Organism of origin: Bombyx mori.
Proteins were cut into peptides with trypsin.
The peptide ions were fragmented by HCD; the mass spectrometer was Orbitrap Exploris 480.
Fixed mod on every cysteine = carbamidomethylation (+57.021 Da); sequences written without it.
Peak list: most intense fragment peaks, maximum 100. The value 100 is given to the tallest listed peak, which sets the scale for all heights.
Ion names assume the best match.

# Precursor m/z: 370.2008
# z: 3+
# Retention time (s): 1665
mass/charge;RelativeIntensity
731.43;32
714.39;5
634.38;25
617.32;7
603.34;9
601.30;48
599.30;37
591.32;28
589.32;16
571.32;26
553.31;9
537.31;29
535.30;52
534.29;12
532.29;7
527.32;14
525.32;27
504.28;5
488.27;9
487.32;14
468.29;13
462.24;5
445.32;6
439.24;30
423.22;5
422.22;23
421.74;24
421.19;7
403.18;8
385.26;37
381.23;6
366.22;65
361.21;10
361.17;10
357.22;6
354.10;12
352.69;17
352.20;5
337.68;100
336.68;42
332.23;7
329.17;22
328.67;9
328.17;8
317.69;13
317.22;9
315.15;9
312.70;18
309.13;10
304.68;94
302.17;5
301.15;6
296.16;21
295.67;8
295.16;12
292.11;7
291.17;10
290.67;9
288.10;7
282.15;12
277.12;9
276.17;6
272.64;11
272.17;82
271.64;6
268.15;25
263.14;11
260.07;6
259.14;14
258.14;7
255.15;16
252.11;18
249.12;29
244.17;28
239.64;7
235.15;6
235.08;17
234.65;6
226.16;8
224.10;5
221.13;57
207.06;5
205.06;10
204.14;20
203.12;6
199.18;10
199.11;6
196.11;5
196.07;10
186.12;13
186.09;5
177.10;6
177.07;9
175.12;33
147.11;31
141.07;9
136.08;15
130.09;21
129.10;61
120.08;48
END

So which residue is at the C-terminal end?
K = lysine.

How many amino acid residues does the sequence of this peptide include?
9 amino acid residues.

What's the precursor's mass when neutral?
1107.581 Da; that is (m/z − 1.00728) times 3.

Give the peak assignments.
y1 147.11, y2 244.17, y3 381.23, y5 634.38, y5++ 317.69, y6 731.43, y6++ 366.22, y8++ 504.28, b2 249.12, y1-H2O 129.10, y1-NH3 130.09, y2-H2O 226.16, y7-H2O++ 421.74, a2 221.13, internal-PPRH 488.27, immonium F 120.08

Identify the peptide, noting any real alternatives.
TFEPPRHPK (confidence 99%)

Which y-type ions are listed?
y1, y2, y3, y5, y6 and y8.